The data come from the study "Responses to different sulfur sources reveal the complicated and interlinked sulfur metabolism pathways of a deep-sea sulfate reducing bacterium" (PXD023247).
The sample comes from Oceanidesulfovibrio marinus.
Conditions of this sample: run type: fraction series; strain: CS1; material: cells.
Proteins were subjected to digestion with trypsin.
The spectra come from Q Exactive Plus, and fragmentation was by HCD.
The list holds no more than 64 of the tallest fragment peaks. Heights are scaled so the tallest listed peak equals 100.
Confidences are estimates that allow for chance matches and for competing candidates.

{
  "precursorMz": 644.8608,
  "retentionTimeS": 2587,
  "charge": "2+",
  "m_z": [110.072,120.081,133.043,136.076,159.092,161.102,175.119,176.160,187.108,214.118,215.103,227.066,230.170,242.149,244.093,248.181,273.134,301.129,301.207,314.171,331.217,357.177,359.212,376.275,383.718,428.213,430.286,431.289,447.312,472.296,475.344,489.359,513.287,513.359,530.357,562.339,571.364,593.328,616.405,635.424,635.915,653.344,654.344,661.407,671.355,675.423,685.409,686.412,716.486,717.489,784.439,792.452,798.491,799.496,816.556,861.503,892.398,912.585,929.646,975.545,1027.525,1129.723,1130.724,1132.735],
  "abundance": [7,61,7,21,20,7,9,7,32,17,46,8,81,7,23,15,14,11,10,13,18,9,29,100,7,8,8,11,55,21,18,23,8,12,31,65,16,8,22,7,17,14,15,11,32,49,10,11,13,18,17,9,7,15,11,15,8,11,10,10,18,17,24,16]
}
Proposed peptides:
1. DVVNWLDAK(tmt) [99%]
Monoisotopic mass: 1287.7026 Da
Mass error: +3.5 ppm
Matched intensity: 40%
Bonds covered: 7 of 8
Neutral mass: 1287.707 Da
Interpreted peaks: 159.092 imm W, 187.108 a(2), 215.103 b(2), 230.170 cleaved tag, 314.171 b(3), 376.275 y(1), 428.213 b(4), 430.286 y(2)-NH3, 447.312 y(2), 562.339 y(3), 675.423 y(4), 861.503 y(5), 975.545 y(6)